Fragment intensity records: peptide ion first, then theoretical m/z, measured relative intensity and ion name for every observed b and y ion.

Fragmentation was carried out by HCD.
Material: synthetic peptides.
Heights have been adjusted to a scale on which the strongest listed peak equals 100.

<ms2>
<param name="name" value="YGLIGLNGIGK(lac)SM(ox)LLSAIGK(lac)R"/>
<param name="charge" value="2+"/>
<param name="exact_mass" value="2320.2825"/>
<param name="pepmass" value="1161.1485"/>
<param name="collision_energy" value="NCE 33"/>
<masses>1875.037 1818.015 1705.919 1704.931 1590.888 1533.867 1420.783 1363.761 1163.645 1076.613 929.578 816.494 788.430 753.405 703.410 617.366 616.378 545.341 504.282 447.260 432.257 375.235 334.176 221.092 175.119</masses>
<heights>12.0 6.2 20.5 24.5 35.1 11.5 86.7 17.1 52.7 14.7 34.8 47.3 9.5 3.7 100.0 11.1 45.9 35.9 26.7 8.1 98.0 10.0 79.2 54.8 38.1</heights>
<annotation>"y(17)" "y(16)" "b(16)" "y(15)" "y(14)" "y(13)" "y(12)" "y(11)" "y(10)" "y(9)" "y(8)" "y(7)" "b(8)" "b(14)(2+)" "y(6)" "b(6)" "y(5)" "y(4)" "b(5)" "b(4)" "y(3)" "y(2)" "b(3)" "b(2)" "y(1)"</annotation>
</ms2>

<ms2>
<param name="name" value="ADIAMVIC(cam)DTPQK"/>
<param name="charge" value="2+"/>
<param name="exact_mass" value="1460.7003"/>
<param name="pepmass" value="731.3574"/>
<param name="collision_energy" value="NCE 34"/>
<masses>1162.559 1091.522 960.482 502.233 473.272 372.224 371.193 300.155 275.171 187.071 147.113</masses>
<heights>27.8 30.2 33.0 25.0 21.6 84.2 44.8 83.3 19.8 26.7 100.0</heights>
<annotation>"y(10)" "y(9)" "y(8)" "b(5)" "y(4)" "y(3)" "b(4)" "b(3)" "y(2)" "b(2)" "y(1)"</annotation>
</ms2>

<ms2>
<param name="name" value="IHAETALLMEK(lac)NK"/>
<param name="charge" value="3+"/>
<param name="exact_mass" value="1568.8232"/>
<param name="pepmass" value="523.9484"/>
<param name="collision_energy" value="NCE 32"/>
<masses>947.523 849.483 834.439 736.399 721.355 712.366 624.829 623.315 590.314 555.287 552.278 461.272 425.245 417.723 322.187 312.161 261.156 251.150 226.119 147.113</masses>
<heights>2.1 15.4 33.3 62.0 86.6 3.9 2.3 100.0 51.5 6.2 9.5 41.6 6.3 8.5 20.9 43.2 63.6 72.6 22.6 78.6</heights>
<annotation>"y(7)" "b(8)" "y(6)" "b(7)" "y(5)" "b(12)(2+)" "y(10)(2+)" "b(6)" "y(4)" "b(10)(2+)" "b(5)" "y(3)" "b(8)(2+)" "y(6)(2+)" "b(3)" "b(6)(2+)" "y(2)" "b(2)" "b(4)(2+)" "y(1)"</annotation>
</ms2>

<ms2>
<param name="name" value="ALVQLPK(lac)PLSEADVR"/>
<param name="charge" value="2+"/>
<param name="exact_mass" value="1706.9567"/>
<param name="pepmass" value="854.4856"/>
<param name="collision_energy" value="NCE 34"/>
<masses>1424.774 1296.716 1183.632 1086.579 886.463 789.410 676.326 648.862 592.320 525.340 460.251 412.255 389.214 284.197 274.187 185.128 175.119</masses>
<heights>4.5 13.7 100.0 3.9 33.0 1.9 2.5 1.0 5.8 4.5 2.2 10.4 0.9 11.7 28.1 17.5 9.7</heights>
<annotation>"y(12)" "y(11)" "y(10)" "y(9)" "y(8)" "y(7)" "y(6)" "y(11)(2+)" "y(10)(2+)" "b(5)" "y(4)" "b(4)" "y(3)" "b(3)" "y(2)" "b(2)" "y(1)"</annotation>
</ms2>

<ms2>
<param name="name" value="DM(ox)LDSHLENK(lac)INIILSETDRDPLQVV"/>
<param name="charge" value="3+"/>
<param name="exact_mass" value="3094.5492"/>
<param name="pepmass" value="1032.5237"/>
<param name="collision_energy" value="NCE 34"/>
<masses>1484.796 1371.711 1271.557 1258.627 1171.595 828.356 806.388 749.846 636.282 263.070 217.155 118.086</masses>
<heights>36.8 50.8 100.0 94.5 36.2 33.9 44.0 42.2 62.1 38.9 43.6 19.4</heights>
<annotation>"y(13)" "y(12)" "b(10)" "y(11)" "y(10)" "b(7)" "b(13)(2+)" "b(12)(2+)" "b(10)(2+)" "b(2)" "y(2)" "y(1)"</annotation>
</ms2>

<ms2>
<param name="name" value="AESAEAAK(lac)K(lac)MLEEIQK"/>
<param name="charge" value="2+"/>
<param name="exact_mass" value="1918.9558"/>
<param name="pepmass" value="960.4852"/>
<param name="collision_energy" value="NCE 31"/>
<masses>1719.883 1432.772 1361.734 1290.697 1090.581 1030.505 890.465 887.432 830.389 781.411 759.425 681.371 646.341 645.852 630.273 559.236 517.298 515.756 488.199 388.255 359.156 288.119 275.171 201.087 147.113</masses>
<heights>3.6 2.6 13.8 30.5 40.6 27.2 77.8 5.2 39.7 12.2 54.1 2.6 48.9 10.4 43.8 24.5 54.0 3.4 25.2 50.4 81.6 88.8 77.0 100.0 72.2</heights>
<annotation>"y(14)" "y(11)" "y(10)" "y(9)" "y(8)" "b(9)" "y(7)" "b(15)(2+)" "b(8)" "y(12)(2+)" "y(6)" "y(10)(2+)" "y(5)" "y(9)(2+)" "b(7)" "b(6)" "y(4)" "b(9)(2+)" "b(5)" "y(3)" "b(4)" "b(3)" "y(2)" "b(2)" "y(1)"</annotation>
</ms2>

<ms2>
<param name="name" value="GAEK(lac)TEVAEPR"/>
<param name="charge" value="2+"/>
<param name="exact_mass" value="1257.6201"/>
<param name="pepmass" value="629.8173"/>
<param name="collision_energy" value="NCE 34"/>
<masses>801.410 700.362 571.320 401.214 401.209 272.172 258.108 175.119 129.066</masses>
<heights>32.1 11.3 10.4 6.3 6.3 62.5 17.5 100.0 12.5</heights>
<annotation>"y(7)" "y(6)" "y(5)" "y(3)" "y(7)(2+)" "y(2)" "b(3)" "y(1)" "b(2)"</annotation>
</ms2>

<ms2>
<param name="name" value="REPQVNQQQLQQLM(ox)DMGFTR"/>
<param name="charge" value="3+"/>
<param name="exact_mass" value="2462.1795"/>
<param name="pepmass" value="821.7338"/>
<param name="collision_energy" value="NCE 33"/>
<masses>1108.549 986.443 980.491 873.359 869.439 726.324 724.374 611.297 610.331 511.262 480.257 426.720 175.119</masses>
<heights>26.3 22.1 28.6 23.9 27.5 18.5 27.1 39.5 24.7 24.8 15.6 14.2 100.0</heights>
<annotation>"b(9)" "y(8)" "b(8)" "y(7)" "b(14)(2+)" "y(6)" "b(6)" "y(5)" "b(5)" "b(4)" "y(4)" "b(7)(2+)" "y(1)"</annotation>
</ms2>

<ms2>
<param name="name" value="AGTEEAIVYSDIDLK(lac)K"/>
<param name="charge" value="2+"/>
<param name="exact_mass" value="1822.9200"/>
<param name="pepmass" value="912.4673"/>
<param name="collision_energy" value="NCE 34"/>
<masses>1465.778 1336.736 1265.699 1152.615 1053.546 890.483 803.451 771.388 688.424 672.320 575.340 559.236 488.199 460.313 359.156 347.229 230.114 147.113 129.066</masses>
<heights>9.8 26.7 44.8 100.0 97.9 42.2 17.7 3.7 27.4 15.8 39.5 39.4 17.7 32.9 9.0 66.9 16.0 17.7 4.4</heights>
<annotation>"y(12)" "y(11)" "y(10)" "y(9)" "y(8)" "y(7)" "y(6)" "b(8)" "y(5)" "b(7)" "y(4)" "b(6)" "b(5)" "y(3)" "b(4)" "y(2)" "b(3)" "y(1)" "b(2)"</annotation>
</ms2>

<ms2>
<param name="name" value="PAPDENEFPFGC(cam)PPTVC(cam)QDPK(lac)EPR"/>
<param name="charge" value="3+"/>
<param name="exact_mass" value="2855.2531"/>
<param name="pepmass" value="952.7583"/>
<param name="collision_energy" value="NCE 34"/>
<masses>941.469 900.373 813.410 753.305 698.383 624.262 601.330 510.219 401.214 381.177 349.695 272.172 175.119 169.097</masses>
<heights>6.1 16.6 8.8 13.3 100.0 6.6 3.1 3.1 3.7 5.4 3.0 43.2 24.5 5.7</heights>
<annotation>"y(7)" "b(8)" "y(6)" "b(7)" "y(5)" "b(6)" "y(4)" "b(5)" "y(3)" "b(4)" "y(5)(2+)" "y(2)" "y(1)" "b(2)"</annotation>
</ms2>

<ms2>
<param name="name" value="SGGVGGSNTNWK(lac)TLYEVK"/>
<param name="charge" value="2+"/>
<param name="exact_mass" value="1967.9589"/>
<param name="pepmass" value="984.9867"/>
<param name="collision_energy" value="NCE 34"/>
<masses>1138.614 952.535 752.419 651.371 538.287 502.226 375.224 301.151 246.181 202.082 147.113 145.061</masses>
<heights>22.8 22.3 36.2 29.2 50.9 11.4 33.3 12.8 65.2 100.0 53.3 19.2</heights>
<annotation>"y(8)" "y(7)" "y(6)" "y(5)" "y(4)" "b(7)" "y(3)" "b(4)" "y(2)" "b(3)" "y(1)" "b(2)"</annotation>
</ms2>

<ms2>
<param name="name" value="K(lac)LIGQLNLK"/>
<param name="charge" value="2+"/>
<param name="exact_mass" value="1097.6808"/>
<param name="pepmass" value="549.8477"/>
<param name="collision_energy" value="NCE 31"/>
<masses>952.583 898.572 839.499 785.488 672.404 615.382 612.372 487.324 484.313 427.292 393.248 374.240 314.207 260.197 244.166 147.113</masses>
<heights>0.5 21.0 3.8 100.0 59.9 4.5 2.3 8.0 1.1 16.3 2.0 12.3 43.1 4.1 3.5 11.0</heights>
<annotation>"b(8)" "y(8)" "b(7)" "y(7)" "y(6)" "y(5)" "b(5)" "y(4)" "b(4)" "b(3)" "y(7)(2+)" "y(3)" "b(2)" "y(2)" "y(4)(2+)" "y(1)"</annotation>
</ms2>

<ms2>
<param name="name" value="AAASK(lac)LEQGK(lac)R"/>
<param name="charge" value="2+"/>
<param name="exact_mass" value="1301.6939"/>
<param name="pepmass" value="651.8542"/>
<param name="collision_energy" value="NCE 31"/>
<masses>1160.627 1128.589 1089.590 1002.558 928.473 871.452 802.442 743.393 689.358 616.336 614.351 580.817 560.315 545.299 501.783 501.267 432.257 375.235 301.151 214.119 175.119 143.081</masses>
<heights>19.7 0.2 38.9 25.2 1.0 0.5 100.0 3.8 81.8 0.8 2.0 2.7 36.7 9.4 8.4 8.7 35.2 4.1 10.0 15.0 24.2 46.8</heights>
<annotation>"y(9)" "b(10)" "y(8)" "y(7)" "b(9)" "b(8)" "y(6)" "b(7)" "y(5)" "y(10)(2+)" "b(6)" "y(9)(2+)" "y(4)" "y(8)(2+)" "y(7)(2+)" "b(5)" "y(3)" "y(2)" "b(4)" "b(3)" "y(1)" "b(2)"</annotation>
</ms2>

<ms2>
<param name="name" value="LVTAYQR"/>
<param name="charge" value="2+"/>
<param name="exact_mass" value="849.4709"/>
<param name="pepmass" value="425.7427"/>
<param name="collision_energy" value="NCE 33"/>
<masses>737.394 638.326 537.278 466.241 314.207 303.178 213.160 175.119</masses>
<heights>12.8 100.0 17.5 17.3 17.3 3.5 11.4 20.9</heights>
<annotation>"y(6)" "y(5)" "y(4)" "y(3)" "b(3)" "y(2)" "b(2)" "y(1)"</annotation>
</ms2>